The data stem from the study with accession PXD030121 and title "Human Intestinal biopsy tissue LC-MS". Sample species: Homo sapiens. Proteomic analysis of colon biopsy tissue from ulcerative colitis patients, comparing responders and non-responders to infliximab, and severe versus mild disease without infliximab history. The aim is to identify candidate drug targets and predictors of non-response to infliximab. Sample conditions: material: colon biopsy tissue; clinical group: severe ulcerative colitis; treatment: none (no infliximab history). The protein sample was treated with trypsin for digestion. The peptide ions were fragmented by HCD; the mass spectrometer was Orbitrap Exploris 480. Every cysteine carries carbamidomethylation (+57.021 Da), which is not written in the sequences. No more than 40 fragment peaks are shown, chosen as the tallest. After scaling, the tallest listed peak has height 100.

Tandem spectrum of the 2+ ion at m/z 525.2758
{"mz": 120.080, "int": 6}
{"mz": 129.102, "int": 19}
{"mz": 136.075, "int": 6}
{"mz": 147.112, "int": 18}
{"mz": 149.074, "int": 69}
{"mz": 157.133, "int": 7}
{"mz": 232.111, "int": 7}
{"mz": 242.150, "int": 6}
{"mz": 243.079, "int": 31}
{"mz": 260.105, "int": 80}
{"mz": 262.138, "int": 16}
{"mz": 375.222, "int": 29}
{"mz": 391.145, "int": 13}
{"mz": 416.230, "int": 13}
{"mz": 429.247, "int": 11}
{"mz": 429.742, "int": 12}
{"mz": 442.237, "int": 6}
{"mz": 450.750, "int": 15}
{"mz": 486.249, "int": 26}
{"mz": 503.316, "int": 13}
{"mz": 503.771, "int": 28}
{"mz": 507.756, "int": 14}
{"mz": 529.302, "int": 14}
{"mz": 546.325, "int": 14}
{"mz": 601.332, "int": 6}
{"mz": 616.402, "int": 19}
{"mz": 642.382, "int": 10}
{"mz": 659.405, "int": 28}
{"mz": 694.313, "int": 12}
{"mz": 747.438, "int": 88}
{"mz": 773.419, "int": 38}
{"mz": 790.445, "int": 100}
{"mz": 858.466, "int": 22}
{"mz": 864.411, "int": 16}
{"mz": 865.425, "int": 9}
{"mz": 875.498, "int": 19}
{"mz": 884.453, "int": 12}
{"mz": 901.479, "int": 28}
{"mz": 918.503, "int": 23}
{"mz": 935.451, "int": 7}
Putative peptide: MQMLK(+43.01)LDK
Posterior probability: 0.90
Also possible: nothing close
Modified residues: carbamylation on K5
Molecular formula: C44H80N12O13S2
Mass error: -3.7 ppm
Share of listed intensity explained: 53%
Backbone bonds with an ion: 7 of 7
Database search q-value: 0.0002
Observed mass: 1048.537 Da
Residues whose order the peaks leave open: none
Assignments: 147.112 [y1], 262.138 [y2], 375.222 [y3], 546.325 [y4], 659.405 [y5], 790.445 [y6], 918.503 [y7], 260.105 [b2], 391.145 [b3], 129.102 [y1-H2O], 642.382 [y5-NH3], 773.419 [y6-NH3], 901.479 [y7-NH3], 450.750 [y7-H2O 2+], 243.079 [b2-NH3], 232.111 [a2], 416.230 [int. MLK(+43.01)]